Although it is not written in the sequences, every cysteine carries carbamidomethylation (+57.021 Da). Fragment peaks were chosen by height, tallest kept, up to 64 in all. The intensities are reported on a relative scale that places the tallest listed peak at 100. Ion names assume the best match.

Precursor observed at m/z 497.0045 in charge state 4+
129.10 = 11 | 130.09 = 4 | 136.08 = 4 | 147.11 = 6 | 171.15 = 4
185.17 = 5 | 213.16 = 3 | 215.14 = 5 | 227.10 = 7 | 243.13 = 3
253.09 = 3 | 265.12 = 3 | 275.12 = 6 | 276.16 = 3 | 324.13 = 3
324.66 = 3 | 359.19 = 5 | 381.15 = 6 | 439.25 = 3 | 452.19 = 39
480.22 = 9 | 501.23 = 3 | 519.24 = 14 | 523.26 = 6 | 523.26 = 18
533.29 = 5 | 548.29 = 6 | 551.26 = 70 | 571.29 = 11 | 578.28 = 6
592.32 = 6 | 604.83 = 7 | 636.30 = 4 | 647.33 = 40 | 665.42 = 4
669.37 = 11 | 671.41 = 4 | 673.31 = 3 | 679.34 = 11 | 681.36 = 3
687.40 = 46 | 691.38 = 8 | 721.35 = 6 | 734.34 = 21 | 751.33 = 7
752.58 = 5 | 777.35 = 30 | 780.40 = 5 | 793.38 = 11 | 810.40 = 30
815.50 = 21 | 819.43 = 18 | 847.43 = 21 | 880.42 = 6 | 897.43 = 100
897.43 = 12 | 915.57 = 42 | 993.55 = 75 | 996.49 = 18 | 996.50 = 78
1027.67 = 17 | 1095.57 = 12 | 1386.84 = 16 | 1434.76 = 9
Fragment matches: 147.11 = y1 +K, 276.16 = y2 +E, 519.24 = y4 +NE, 647.33 = y5 +K, 810.40 = y6 +Y, 897.43 = y7 +S, 996.50 = y8 +V, 1095.57 = y9 +V, 548.29 = y9(2+), 604.83 = y10(2+) +I, 1434.76 = y12 +PE, 452.19 = b5, 551.26 = b6 +V, 324.66 = b7(2+) +P, 777.35 = b8 +E, 129.10 = y1-H2O, 130.09 = y1-NH3, 501.23 = y4-H2O, 793.38 = y6-NH3, 880.42 = y7-NH3, 523.26 = a6, 324.13 = internal AHD, 381.15 = internal GAHD, 439.25 = internal VPEI, 136.08 = imm Y
Best hit: AGAHDVPEIVVSYKNEEK, confident, 99%
Modifications: none | Elemental formula: C87H137N23O30 | Precursor mass error: -0.6 ppm | Explained intensity: 42% | Backbone bonds with an ion: 12 of 17 | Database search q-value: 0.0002 | Neutral mass: 1983.989 Da | Residues the ladder does not order: A1-D5, N15-E16

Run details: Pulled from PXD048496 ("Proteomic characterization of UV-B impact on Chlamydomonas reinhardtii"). The sample was taken from Chlamydomonas reinhardtii. Conditions of this sample: material: cells, membrane-enriched pellet; treatment: UV-B; time: 16 h; medium: High Salt Medium. The proteins had been digested by trypsin. Note that the instrument was Q Exactive HF.